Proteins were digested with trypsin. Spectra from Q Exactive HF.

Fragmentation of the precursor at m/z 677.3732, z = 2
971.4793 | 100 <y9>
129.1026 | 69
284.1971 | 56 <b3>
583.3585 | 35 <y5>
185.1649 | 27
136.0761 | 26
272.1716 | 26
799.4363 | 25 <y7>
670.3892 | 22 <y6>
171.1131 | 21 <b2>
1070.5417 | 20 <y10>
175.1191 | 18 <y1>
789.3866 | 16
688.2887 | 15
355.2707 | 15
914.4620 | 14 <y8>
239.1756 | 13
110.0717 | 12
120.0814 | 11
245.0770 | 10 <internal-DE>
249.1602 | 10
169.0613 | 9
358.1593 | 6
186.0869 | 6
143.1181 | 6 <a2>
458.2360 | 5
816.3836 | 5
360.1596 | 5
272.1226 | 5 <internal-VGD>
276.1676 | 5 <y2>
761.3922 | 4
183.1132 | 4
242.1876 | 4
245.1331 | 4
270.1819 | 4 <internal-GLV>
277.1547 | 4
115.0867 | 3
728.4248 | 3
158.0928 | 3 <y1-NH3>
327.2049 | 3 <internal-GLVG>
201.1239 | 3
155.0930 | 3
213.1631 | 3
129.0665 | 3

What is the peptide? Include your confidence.
#1 LGLVGDESPPITR (prob. 0.99)